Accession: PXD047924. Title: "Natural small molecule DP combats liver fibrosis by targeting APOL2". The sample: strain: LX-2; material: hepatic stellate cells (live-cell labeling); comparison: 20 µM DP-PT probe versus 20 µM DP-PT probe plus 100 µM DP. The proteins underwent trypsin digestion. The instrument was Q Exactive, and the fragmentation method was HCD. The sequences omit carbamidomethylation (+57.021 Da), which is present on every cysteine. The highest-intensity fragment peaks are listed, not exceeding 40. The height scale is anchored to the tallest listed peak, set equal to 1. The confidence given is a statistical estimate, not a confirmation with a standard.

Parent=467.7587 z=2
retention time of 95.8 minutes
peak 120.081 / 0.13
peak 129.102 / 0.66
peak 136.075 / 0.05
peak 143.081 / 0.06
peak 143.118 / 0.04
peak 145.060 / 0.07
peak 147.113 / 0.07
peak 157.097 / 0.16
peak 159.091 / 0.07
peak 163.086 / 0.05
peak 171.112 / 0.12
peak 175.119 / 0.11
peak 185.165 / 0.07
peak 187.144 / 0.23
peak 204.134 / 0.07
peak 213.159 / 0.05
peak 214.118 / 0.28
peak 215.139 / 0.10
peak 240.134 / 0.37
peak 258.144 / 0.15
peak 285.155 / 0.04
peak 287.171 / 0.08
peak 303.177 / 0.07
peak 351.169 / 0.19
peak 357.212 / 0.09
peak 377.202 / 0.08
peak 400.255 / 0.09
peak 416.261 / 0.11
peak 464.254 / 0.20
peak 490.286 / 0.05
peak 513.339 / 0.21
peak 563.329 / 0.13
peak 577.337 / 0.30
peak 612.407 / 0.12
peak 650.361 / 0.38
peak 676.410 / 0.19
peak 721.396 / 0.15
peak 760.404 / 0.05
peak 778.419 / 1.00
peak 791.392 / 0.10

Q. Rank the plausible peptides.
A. [Carbamyl]-IGASFLQR
Confidence: 85%

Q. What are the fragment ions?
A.
778.419  y7
129.102  a1
650.361  y5
214.118  b2
157.097  b1
721.396  y6
120.081  F immonium
563.329  y4
175.119  y1
416.261  y3
303.177  y2
760.404  b7
285.155  b3